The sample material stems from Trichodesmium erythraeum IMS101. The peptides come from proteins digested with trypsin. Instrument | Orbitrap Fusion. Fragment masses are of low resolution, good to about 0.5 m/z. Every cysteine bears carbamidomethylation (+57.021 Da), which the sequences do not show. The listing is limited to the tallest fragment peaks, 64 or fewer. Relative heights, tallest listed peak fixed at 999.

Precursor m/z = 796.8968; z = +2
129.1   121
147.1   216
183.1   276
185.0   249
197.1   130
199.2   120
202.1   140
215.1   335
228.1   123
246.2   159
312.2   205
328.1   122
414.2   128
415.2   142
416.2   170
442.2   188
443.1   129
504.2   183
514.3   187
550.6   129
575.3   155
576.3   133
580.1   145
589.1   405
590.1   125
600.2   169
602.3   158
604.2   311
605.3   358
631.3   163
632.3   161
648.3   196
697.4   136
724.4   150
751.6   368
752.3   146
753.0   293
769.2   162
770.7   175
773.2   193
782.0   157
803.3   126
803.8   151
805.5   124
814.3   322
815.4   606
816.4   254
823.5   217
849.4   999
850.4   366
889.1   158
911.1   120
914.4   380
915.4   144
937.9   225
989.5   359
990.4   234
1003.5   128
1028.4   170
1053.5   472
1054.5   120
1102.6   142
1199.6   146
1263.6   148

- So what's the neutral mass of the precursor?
  The value is 1591.779 Da, the product of (m/z − 1.00728) and 2.

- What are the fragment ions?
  {"849.4": "y7+", "1053.5": "y9+", "850.4": "y7+ M+1", "605.3": "y5+", "215.1": "a2+", "823.5": "b8-H2O+", "147.1": "y1+", "312.2": "b3-H2O+", "504.2": "y4+", "246.2": "y2+", "1263.6": "y11+", "752.3": "y6+", "228.1": "y2-H2O+", "129.1": "y1-H2O+", "1054.5": "y9+ M+1"}

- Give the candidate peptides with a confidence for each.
  EISPIGM(ox)PFTEEVK
Confidence: 99%

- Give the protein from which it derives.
  Transglutaminase-like (Tery_1534, Q115K9), residues 302 to 315.